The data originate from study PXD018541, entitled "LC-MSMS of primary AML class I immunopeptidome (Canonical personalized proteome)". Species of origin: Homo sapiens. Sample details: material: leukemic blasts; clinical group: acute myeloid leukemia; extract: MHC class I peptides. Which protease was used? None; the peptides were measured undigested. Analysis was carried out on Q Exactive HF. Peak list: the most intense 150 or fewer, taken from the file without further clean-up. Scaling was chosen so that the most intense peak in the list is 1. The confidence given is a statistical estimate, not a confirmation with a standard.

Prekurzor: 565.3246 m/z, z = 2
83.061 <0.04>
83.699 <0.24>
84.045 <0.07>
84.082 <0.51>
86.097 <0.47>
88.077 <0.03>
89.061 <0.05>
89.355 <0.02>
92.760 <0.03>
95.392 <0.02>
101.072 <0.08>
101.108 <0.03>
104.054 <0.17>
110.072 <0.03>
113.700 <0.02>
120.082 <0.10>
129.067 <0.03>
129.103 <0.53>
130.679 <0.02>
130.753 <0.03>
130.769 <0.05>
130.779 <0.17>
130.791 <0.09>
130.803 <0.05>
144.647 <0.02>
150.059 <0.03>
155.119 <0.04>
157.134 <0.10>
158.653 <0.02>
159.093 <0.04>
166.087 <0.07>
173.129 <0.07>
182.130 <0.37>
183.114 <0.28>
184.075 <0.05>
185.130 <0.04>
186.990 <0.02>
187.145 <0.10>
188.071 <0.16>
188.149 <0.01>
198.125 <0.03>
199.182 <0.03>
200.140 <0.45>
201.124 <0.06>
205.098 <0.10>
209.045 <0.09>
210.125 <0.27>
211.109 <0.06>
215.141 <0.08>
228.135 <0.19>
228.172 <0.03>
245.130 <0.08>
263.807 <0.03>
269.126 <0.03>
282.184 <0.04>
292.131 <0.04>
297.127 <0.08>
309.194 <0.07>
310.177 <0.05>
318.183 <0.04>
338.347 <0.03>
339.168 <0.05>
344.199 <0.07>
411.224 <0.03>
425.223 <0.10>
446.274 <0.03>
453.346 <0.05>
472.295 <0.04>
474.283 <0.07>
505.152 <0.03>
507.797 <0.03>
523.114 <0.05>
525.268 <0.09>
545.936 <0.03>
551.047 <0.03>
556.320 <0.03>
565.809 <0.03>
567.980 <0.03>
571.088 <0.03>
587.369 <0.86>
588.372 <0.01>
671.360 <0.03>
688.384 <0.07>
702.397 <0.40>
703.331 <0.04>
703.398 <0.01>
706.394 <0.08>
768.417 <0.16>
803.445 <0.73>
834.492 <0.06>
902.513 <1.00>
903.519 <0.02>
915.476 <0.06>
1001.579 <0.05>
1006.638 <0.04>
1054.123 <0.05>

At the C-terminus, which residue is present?
Tryptophan (W).

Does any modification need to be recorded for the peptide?
No.

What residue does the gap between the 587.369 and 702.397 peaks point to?
The step is 115.028; aspartate (D) has residue mass 115.027 and matches it.

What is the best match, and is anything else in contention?
QVVTDLRLW
Reliability: 0.99
Other contenders: none found

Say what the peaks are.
[(84.045, "imm Q-NH3"), (86.097, "imm L/I"), (101.072, "a1"), (159.093, "imm W"), (173.129, "int(VT-CO)"), (183.114, "int(VT-H2O)"), (200.140, "a2"), (201.124, "int(VT)"), (205.098, "y1"), (210.125, "b2-H2O"), (211.109, "b2-NH3"), (228.135, "b2"), (309.194, "b3-H2O"), (310.177, "b3-NH3"), (318.183, "y2"), (411.224, "b4-NH3"), (474.283, "y3"), (525.268, "b5-H2O"), (556.320, "p-H2O++"), (587.369, "y4"), (588.372, "y4 iso1"), (702.397, "y5"), (703.398, "y5 iso1"), (803.445, "y6"), (902.513, "y7"), (903.519, "y7 iso1"), (1001.579, "y8")]